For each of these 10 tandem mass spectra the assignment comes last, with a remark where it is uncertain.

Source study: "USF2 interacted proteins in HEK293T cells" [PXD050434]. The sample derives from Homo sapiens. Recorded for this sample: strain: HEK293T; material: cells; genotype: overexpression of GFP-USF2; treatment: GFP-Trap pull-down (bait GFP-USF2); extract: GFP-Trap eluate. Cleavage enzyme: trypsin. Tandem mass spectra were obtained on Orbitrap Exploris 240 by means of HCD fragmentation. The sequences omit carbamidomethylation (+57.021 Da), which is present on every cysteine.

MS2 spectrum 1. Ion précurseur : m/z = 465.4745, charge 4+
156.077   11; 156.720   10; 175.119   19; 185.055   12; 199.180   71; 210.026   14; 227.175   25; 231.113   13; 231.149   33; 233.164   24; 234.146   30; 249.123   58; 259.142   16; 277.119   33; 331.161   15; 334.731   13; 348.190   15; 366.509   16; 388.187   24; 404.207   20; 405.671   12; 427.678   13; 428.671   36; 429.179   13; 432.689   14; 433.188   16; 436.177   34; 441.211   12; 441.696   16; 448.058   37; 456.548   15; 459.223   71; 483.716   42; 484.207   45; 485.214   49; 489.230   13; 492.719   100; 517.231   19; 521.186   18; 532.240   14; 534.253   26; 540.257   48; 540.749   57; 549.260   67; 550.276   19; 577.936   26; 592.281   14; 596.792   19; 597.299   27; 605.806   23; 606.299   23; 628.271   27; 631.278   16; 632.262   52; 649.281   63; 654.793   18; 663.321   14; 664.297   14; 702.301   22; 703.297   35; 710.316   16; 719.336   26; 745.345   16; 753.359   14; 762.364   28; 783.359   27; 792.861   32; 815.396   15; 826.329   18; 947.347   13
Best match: KFEEDLLLLEDQNSK plus a calcium ion in place of two protons (+37.947 Da), site not determined
P(correct): 0.90
Other contenders: nothing close
Taxon: Homo sapiens
Precursor neutral mass: 1857.869 Da
What each peak is: {"internal LL-CO": 199.18, "internal LL": 227.18, "y2": 234.15, "internal FE-CO": 249.12, "b2-NH3": 259.14, "internal FE": 277.12, "y3-NH3": 331.16, "y3": 348.19, "b3-NH3": 388.19, "y7²⁺": 436.18, "y4-NH3": 459.22, "y8-H2O²⁺": 483.72, "y8-NH3²⁺": 484.21, "y8²⁺": 492.72, "b4-NH3": 517.23, "internal FEED": 521.19, "b4": 534.25, "y9-H2O²⁺": 540.26, "y9-NH3²⁺": 540.75, "y9²⁺": 549.26, "y10-H2O²⁺": 596.79, "y10-NH3²⁺": 597.30, "y10²⁺": 605.81, "b5-H2O": 631.28, "b5-NH3": 632.26, "b5": 649.28, "y11-NH3²⁺": 654.79, "y11²⁺": 663.32, "y12-NH3²⁺": 719.34, "b6-NH3": 745.35, "b6": 762.36, "y13-H2O²⁺": 783.36}

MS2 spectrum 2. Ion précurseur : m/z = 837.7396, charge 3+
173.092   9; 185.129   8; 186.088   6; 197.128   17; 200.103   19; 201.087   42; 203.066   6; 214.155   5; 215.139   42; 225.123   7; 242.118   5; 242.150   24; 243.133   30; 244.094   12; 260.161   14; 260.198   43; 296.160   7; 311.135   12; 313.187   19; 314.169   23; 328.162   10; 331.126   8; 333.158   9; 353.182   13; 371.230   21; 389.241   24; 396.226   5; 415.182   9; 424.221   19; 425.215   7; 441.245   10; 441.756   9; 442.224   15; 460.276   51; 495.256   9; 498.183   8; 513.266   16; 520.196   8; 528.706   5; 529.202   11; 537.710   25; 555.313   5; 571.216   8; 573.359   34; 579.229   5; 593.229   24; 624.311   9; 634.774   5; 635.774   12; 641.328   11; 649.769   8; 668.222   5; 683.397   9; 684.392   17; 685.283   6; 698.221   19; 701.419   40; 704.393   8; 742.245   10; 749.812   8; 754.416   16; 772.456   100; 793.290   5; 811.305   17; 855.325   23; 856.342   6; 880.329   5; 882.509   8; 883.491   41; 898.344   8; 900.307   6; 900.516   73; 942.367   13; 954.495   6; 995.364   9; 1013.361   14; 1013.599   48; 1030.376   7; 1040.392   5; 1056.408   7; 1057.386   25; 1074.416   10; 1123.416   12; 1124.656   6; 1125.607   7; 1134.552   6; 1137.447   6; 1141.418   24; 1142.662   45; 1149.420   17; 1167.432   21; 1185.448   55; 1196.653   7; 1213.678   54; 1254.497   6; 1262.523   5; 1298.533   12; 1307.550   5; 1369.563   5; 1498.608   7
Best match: LEGDSTDLSDQIAELQAQIAELK + an aluminium ion in place of three protons (+23.958 Da) (site open)
P(correct): 0.90
Other contenders: nothing close
Taxon: Homo sapiens
Precursor neutral mass: 2510.197 Da
What each peak is: {"internal AE-CO": 173.09, "internal IA": 185.13, "internal QA": 200.10, "internal AE": 201.09, "internal DS": 203.07, "internal QI-CO": 214.16, "a2": 215.14, "b2-H2O": 225.12, "internal QI": 242.15, "b2": 243.13, "internal DQ": 244.09, "y2": 260.20, "internal IAE-H2O": 296.16, "internal QIA": 313.19, "internal IAE": 314.17, "internal QAQ": 328.16, "internal SDQ": 331.13, "y3-H2O": 371.23, "y3": 389.24, "b4": 415.18, "internal LQAQ": 441.25, "y8-H2O²⁺": 441.76, "y4": 460.28, "y5": 573.36, "y6-NH3": 684.39, "y6": 701.42, "b7": 742.25, "y7": 772.46, "b8": 855.33, "y8-H2O": 882.51, "y8-NH3": 883.49, "y8": 900.52, "b9": 942.37, "y9": 1013.60, "b10": 1057.39, "y10-NH3": 1125.61, "b11-H2O": 1167.43, "b11": 1185.45, "y11-NH3": 1196.65, "y11": 1213.68, "b12": 1298.53, "b13": 1369.56, "b14": 1498.61}

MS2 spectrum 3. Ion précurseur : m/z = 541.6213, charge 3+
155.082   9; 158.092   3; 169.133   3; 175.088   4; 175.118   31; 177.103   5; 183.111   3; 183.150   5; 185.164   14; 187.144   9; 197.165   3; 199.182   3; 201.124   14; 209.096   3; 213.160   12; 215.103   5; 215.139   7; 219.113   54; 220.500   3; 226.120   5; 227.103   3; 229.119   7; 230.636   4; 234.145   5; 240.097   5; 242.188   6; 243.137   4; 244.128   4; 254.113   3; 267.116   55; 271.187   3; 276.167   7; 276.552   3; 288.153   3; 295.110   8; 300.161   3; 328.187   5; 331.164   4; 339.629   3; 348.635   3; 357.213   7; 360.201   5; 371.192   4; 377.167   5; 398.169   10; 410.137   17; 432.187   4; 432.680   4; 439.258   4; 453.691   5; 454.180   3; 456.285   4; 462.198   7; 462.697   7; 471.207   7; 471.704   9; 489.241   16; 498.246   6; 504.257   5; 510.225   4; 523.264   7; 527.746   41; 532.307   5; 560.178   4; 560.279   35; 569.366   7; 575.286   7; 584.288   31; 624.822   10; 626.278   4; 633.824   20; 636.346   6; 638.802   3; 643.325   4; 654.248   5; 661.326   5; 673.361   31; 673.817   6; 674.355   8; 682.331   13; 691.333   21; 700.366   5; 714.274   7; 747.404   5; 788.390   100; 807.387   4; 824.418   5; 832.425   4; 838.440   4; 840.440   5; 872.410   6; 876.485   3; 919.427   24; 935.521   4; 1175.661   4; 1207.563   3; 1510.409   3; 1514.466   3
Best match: LKDVLLQVDDERR plus an aluminium ion in place of three protons (+23.958 Da), site not determined
P(correct): 0.90
Other contenders: nothing close
Taxon: Homo sapiens
Precursor neutral mass: 1621.842 Da
What each peak is: {"y1-NH3": 158.09, "y1": 175.12, "y3²⁺": 230.64, "b2": 242.19, "y4²⁺": 288.15, "internal DVL": 328.19, "y5-H2O²⁺": 348.64, "b3": 357.21, "y6-H2O²⁺": 398.17, "b4-NH3": 439.26, "b4": 456.29, "y7-H2O²⁺": 462.20, "y7-NH3²⁺": 462.70, "y7²⁺": 471.21, "y8²⁺": 527.75, "b5": 569.37, "y4": 575.29, "y9²⁺": 584.29, "y10-H2O²⁺": 624.82, "y10²⁺": 633.82, "y11-H2O²⁺": 682.33, "y11²⁺": 691.33, "y5": 714.27}

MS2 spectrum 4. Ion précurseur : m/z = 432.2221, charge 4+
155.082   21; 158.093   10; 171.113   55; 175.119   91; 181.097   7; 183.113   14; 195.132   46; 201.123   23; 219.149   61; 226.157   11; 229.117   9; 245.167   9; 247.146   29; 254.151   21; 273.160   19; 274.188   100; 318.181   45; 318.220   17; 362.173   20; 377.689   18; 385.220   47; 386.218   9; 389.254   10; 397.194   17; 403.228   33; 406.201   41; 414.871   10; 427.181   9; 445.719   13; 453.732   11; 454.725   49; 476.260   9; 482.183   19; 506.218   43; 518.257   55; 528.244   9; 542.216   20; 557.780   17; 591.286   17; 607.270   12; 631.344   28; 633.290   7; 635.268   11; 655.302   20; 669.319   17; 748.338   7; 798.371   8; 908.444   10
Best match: AVFVDLEPTVIDEVR and an aluminium ion in place of three protons (+23.958 Da), position not fixed by the fragments
P(correct): 0.90
Other contenders: nothing close
Precursor neutral mass: 1724.859 Da
What each peak is: {"y1-NH3": 158.09, "b2": 171.11, "y1": 175.12, "internal TV-H2O": 183.11, "internal TV": 201.12, "internal VF-CO": 219.15, "internal ID": 229.12, "internal VF": 247.15, "y2": 274.19, "b3": 318.18, "y3-H2O": 385.22, "y3": 403.23, "y4": 518.26, "y5": 631.34, "b6": 669.32}

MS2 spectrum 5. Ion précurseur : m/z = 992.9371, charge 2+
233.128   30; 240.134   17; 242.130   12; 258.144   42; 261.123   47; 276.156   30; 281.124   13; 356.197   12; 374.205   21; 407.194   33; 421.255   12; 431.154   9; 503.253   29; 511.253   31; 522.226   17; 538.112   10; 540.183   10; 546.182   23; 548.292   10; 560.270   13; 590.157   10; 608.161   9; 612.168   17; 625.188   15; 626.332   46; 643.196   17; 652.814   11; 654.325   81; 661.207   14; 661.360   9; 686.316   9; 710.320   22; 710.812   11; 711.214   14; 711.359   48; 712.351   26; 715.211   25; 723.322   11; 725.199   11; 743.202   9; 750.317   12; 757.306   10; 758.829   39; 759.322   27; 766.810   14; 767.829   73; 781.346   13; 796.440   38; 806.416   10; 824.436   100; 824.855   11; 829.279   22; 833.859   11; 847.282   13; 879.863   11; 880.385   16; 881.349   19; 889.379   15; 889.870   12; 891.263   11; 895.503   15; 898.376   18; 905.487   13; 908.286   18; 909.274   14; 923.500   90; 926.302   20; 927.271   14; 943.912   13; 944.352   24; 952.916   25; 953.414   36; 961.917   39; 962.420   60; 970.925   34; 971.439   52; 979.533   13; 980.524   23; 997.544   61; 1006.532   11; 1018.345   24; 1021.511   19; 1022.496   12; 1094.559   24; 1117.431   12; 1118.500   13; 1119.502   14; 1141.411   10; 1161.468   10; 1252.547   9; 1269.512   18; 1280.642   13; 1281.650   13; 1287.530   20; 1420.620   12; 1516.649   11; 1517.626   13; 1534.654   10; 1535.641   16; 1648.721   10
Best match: YPIEHGIITNWDDMEK + an aluminium ion in place of three protons (+23.958 Da) (site open)
P(correct): 0.90
Other contenders: nothing close
Precursor neutral mass: 1983.860 Da
What each peak is: {"a2": 233.13, "y2-H2O": 258.14, "b2": 261.12, "y2": 276.16, "b3-H2O": 356.20, "b3": 374.21, "y3": 407.19, "internal HGII": 421.26, "b4": 503.25, "y4": 546.18, "y5-H2O": 643.20, "b11-NH3²⁺": 654.33, "y5": 661.21, "b12-H2O²⁺": 711.36, "b13-NH3²⁺": 781.35, "y6-H2O": 829.28, "y6": 847.28, "a8": 895.50, "b8-H2O": 905.49, "b8": 923.50, "b9-H2O": 1006.53}

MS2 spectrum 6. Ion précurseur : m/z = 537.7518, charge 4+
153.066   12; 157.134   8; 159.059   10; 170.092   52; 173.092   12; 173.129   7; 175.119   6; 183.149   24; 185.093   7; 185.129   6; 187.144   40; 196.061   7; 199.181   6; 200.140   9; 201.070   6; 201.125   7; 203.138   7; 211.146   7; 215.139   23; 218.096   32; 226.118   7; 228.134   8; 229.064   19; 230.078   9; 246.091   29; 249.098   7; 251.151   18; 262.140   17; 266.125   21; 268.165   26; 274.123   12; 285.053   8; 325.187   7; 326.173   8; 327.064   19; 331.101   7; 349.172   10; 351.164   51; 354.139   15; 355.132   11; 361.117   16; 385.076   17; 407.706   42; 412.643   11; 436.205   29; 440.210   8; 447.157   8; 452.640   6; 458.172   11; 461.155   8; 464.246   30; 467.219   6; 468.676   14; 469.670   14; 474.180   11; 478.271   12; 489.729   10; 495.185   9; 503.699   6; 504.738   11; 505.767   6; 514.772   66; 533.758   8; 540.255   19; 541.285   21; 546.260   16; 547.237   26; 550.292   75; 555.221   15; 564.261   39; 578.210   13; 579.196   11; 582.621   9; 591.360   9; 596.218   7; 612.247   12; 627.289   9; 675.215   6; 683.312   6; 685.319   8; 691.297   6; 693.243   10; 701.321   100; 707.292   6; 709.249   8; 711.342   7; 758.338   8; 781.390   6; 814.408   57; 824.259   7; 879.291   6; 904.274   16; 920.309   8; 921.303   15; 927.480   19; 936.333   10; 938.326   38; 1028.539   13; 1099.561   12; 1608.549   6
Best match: unassigned
Precursor neutral mass: 2146.978 Da

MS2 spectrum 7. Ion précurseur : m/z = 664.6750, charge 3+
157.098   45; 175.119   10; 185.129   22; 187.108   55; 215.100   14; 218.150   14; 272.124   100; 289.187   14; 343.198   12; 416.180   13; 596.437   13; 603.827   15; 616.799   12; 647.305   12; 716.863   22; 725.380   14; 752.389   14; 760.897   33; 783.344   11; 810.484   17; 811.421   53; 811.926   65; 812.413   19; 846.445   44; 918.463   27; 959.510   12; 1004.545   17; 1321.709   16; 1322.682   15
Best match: GVDVTAQDTTGHSALHLAAK
P(correct): 0.99
Other contenders: nothing close
Modified residues: none
Molecular formula: C84H138N26O30
Theoretical neutral mass: 1991.0072 Da
Mass error: -2.0 ppm
Taxon: Homo sapiens
Precursor neutral mass: 1991.003 Da
Residues the ladder does not order: G1-V2, T9-H12, S13-L17, A19-K20
What each peak is: {"b2": 157.10, "internal AL": 185.13, "y2": 218.15, "b3": 272.12, "y3": 289.19, "internal TAQD": 416.18, "y12²⁺": 603.83, "y14-NH3²⁺": 716.86, "y14²⁺": 725.38, "y15-NH3²⁺": 752.39, "y15²⁺": 760.90, "y8": 810.48, "y16²⁺": 811.42, "y16²⁺ iso1": 811.93, "y18²⁺": 918.46, "y13": 1321.71}

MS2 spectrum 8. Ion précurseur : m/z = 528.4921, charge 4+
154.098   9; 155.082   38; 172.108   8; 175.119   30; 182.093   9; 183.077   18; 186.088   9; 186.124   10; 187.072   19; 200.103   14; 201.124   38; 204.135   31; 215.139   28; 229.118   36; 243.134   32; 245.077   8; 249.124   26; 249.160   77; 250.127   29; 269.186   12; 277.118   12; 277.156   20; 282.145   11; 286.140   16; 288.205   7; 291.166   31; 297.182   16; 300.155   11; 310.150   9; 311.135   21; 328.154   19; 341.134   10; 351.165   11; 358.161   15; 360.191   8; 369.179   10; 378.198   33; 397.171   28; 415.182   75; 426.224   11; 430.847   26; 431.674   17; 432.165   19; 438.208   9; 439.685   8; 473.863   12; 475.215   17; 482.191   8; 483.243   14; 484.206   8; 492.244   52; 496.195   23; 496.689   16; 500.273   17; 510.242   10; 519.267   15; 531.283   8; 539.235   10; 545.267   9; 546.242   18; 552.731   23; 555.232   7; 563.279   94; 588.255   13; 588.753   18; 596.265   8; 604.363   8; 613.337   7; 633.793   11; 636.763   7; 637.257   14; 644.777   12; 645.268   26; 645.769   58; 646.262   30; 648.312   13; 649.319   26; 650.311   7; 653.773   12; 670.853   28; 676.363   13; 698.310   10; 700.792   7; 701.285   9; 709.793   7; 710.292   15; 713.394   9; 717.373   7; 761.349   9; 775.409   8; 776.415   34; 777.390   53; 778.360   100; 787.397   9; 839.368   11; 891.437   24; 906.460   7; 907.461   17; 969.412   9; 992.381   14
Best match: QAQQERDELADEIANSSGK, carrying a sodium ion in place of a proton (+21.982 Da) at an undetermined site
P(correct): 0.90
Other contenders: nothing close
Taxon: Homo sapiens
Precursor neutral mass: 2109.939 Da
What each peak is: {"a2": 172.11, "b2-H2O": 182.09, "b2-NH3": 183.08, "y2-H2O": 186.12, "b2": 200.10, "y2": 204.14, "y6²⁺": 282.15, "y3": 291.17, "internal LAD": 300.16, "b3-H2O": 310.15, "b3-NH3": 311.14, "internal DEL": 358.16, "y4-H2O": 360.19, "y4": 378.20, "b4-H2O": 438.21, "b7²⁺": 439.69, "y5-NH3": 475.22, "y5": 492.24, "y6-H2O": 545.27, "y6-NH3": 546.24, "y6": 563.28, "b10²⁺": 596.27, "b11-H2O²⁺": 644.78, "b11-NH3²⁺": 645.27, "y7": 676.36, "b12-NH3²⁺": 709.79, "y8-H2O": 787.40}

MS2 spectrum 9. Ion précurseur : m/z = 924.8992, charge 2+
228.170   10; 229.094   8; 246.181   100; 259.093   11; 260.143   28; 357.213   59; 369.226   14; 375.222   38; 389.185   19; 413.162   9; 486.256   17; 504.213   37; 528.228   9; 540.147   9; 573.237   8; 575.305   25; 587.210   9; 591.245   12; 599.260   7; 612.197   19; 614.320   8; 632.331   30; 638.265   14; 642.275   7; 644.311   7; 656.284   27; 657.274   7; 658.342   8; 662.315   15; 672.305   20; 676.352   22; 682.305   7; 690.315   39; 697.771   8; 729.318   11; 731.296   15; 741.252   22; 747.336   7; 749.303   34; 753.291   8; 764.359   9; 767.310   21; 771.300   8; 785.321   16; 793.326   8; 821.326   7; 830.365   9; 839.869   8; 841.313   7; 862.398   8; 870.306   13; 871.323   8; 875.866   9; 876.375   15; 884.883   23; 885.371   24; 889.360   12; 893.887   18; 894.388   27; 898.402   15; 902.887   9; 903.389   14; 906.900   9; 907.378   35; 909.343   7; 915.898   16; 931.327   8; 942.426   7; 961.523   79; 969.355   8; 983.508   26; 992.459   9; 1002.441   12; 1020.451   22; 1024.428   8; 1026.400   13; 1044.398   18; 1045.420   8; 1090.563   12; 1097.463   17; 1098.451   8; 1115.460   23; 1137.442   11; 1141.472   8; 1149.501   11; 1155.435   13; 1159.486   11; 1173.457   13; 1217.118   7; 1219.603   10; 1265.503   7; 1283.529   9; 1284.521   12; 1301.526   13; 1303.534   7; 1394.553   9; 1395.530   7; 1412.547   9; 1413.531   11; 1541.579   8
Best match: KMEDSVGCLETAEEVK with an aluminium ion in place of three protons (+23.958 Da); the site is not settled
P(correct): 0.90
Other contenders: nothing close
Taxon: Homo sapiens
Precursor neutral mass: 1847.784 Da
What each peak is: {"y2-H2O": 228.17, "y2": 246.18, "b2": 260.14, "y3-H2O": 357.21, "y3": 375.22, "b3": 389.19, "y4-H2O": 486.26, "b4": 504.21, "b5-H2O": 573.24, "y5": 575.31, "b5": 591.25, "y6-H2O": 658.34, "a6": 662.32, "b6-H2O": 672.31, "y6": 676.35, "b6": 690.32, "b7-H2O": 729.32, "b7": 747.34, "b8-H2O": 889.36, "prec-H2O²⁺": 915.90, "a9": 992.46, "b9-H2O": 1002.44, "b9": 1020.45, "y10-H2O": 1141.47, "b10-H2O": 1155.44, "y10": 1159.49, "b10": 1173.46}

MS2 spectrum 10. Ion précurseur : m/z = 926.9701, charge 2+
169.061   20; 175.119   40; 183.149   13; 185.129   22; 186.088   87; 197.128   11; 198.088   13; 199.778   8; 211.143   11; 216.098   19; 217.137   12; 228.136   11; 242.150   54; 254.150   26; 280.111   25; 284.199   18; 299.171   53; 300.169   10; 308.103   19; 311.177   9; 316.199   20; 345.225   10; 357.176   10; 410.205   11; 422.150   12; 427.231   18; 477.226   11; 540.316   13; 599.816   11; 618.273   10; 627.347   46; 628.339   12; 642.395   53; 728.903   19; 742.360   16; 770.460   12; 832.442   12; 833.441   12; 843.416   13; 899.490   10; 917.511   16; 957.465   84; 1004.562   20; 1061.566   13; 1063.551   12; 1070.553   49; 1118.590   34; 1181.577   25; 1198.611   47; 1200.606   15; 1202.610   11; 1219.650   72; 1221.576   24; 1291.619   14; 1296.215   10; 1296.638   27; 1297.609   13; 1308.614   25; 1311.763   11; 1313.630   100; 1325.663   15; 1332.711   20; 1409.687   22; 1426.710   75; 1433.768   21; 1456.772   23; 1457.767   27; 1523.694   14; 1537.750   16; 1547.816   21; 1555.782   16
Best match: ANLQIDQINTDLN[-17.0265]LER
P(correct): 0.70
Other contenders: nothing close
Precursor neutral mass: 1851.926 Da
What each peak is: {"b2-NH3": 169.06, "y1": 175.12, "b2": 186.09, "internal NT-H2O": 198.09, "internal NT": 216.10, "internal NL": 228.14, "internal LQ": 242.15, "b3": 299.17, "internal QID": 357.18, "b4-NH3": 410.21, "b4": 427.23, "b5": 540.32, "y10²⁺": 599.82, "y5": 627.35, "y6": 742.36, "y7": 843.42, "y8": 957.47, "y9": 1070.55, "y10-NH3": 1181.58, "y10": 1198.61, "y11": 1313.63, "y12-NH3": 1409.69, "y12": 1426.71, "y13-NH3": 1537.75}